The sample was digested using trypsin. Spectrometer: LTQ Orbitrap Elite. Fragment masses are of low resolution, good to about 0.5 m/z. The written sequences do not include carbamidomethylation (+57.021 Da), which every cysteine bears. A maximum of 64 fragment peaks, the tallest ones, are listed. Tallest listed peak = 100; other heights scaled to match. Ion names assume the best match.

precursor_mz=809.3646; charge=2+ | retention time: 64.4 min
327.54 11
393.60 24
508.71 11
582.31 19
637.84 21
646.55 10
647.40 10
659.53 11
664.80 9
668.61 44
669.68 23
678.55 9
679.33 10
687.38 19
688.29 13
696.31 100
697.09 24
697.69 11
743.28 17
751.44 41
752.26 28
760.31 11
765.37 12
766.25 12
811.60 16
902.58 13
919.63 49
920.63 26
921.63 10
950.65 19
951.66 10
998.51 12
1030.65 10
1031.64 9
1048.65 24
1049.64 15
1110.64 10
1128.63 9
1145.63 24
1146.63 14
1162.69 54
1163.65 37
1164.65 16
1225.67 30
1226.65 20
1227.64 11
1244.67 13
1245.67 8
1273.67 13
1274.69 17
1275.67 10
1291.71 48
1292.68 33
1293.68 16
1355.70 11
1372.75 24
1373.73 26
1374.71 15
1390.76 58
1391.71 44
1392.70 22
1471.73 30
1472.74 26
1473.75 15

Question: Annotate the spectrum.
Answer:
* 668.61 = y5
* 919.63 = y7 +NH
* 1048.65 = y8 +E
* 1162.69 = y9 +N
* 1291.71 = y10 +E
* 646.55 = y10++
* 1390.76 = y11 +V
* 760.31 = y12++ +Q
* 950.65 = b8
* 1110.64 = b9 +C
* 1225.67 = b10 +D
* 1372.75 = b11 +F
* 1471.73 = b12 +V
* 902.58 = y7-NH3
* 1030.65 = y8-H2O
* 1145.63 = y9-NH3
* 1273.67 = y10-H2O
* 1274.69 = y10-NH3
* 1373.73 = y11-NH3
* 1355.70 = b11-NH3
* 669.68 = y5 13C
* 920.63 = y7 13C
* 951.66 = b8 13C
* 1049.64 = y8 13C
* 1146.63 = y9-NH3 13C
* 1163.65 = y9 13C
* 1226.65 = b10 13C
* 1275.67 = y10-NH3 13C
* 1292.68 = y10 13C
* 1374.71 = y11-NH3 13C
* 1391.71 = y11 13C
* 1472.74 = b12 13C

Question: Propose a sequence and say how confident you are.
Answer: VQVENENHCDFVK (prob. 90%)

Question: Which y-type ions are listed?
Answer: y5, y7, y8, y9, y10, y11 and y12.

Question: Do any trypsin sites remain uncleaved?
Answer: None were missed.

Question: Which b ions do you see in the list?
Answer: b8, b9, b10, b11 and b12.

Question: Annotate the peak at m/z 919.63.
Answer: The ion y7 accounts for m/z 919.63: the last 7 residues (NHCDFVK), charge 1+.